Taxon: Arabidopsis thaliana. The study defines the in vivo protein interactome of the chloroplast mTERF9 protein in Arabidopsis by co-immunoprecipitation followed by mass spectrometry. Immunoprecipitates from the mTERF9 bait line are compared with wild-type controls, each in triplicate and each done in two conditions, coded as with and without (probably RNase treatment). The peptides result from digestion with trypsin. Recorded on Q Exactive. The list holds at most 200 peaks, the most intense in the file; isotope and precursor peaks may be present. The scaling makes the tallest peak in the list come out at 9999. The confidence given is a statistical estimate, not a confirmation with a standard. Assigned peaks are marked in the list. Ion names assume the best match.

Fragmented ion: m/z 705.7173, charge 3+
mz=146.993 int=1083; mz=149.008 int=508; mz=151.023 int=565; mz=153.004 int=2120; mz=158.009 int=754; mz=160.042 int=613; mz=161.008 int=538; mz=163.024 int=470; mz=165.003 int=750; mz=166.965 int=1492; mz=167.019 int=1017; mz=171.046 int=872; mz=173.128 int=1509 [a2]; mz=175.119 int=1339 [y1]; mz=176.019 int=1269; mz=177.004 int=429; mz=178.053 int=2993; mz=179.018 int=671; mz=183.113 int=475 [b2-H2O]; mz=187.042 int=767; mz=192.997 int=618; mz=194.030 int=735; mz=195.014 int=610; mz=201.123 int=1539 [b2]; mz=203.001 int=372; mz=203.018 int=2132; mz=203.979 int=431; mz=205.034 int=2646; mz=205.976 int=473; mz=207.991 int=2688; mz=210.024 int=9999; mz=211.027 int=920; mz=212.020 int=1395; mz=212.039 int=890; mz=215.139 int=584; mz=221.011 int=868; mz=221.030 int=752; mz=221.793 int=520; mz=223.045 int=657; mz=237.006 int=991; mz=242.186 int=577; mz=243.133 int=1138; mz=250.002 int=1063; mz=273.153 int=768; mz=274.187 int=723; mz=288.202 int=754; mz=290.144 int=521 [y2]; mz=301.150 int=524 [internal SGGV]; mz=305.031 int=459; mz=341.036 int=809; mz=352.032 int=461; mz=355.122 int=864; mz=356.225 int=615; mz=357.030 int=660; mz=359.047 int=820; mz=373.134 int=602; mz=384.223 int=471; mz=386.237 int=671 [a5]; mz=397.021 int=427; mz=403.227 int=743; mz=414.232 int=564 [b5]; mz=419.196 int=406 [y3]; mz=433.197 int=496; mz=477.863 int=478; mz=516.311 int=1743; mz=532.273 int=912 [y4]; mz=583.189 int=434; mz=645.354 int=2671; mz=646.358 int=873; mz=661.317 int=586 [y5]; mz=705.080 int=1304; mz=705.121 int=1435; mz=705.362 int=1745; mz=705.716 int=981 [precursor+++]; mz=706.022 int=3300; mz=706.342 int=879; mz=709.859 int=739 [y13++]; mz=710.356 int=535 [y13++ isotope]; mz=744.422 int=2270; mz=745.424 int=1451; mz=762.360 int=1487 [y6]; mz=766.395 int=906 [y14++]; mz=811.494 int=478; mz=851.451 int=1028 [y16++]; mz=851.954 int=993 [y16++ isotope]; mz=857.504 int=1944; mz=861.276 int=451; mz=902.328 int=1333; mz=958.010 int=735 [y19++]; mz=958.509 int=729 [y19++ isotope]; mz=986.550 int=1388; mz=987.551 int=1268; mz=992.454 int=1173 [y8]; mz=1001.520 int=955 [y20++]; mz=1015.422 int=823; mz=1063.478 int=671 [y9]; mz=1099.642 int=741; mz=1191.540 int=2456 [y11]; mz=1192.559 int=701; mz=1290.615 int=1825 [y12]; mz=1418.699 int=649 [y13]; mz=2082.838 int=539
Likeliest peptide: LSGGVAVIKVGAATETELEDR (0.99)
Formula: C90H155N25O33 | Mass error: +3.9 ppm | Cleavages seen: 15 of 20 | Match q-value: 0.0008 | Observed mass: 2114.130 Da | Stretches of unproven order: G3-V5, A6-V7, G11-A12, T14-E15